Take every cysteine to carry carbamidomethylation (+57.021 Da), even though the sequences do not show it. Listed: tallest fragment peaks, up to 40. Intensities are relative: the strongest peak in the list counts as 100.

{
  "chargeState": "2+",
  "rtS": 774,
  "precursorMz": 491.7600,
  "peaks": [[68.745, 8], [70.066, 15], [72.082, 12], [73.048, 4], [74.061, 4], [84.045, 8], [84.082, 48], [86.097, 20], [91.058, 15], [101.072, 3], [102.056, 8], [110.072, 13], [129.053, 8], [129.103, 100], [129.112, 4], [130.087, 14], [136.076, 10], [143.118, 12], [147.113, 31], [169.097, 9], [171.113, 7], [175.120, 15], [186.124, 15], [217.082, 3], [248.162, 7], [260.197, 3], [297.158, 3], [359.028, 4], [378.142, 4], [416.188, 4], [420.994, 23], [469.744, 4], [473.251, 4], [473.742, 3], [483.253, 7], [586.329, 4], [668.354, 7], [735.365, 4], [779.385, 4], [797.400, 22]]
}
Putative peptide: Q(deam)GQDHRLK (prob. 0.45); alternatively QGQDHRLK as its M+1 isotope (prob. 0.20); alternatively QGQ(deam)DHRLK (prob. 0.20)
Measured neutral mass: 981.505 Da
Marked peaks under the best match:
* 147.113 = y1
* 260.197 = y2
* 129.103 = y1-H2O
* 130.087 = y1-NH3
* 102.056 = a1
* 483.253 = prec-NH3 2+
* 84.045 = Q-NH3 immonium
* 84.082 = K-NH3 immonium
* 86.097 = L/I immonium
* 101.072 = Q immonium
* 110.072 = H immonium
* 129.112 = R immonium

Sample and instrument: This sample is of Homo sapiens origin. The sample: material: erythroid cells differentiated from umbilical cord blood; fraction: SCX fraction 3; method: label-free, Q Exactive. Proteolysis: trypsin. The technique used to fragment the peptides was HCD.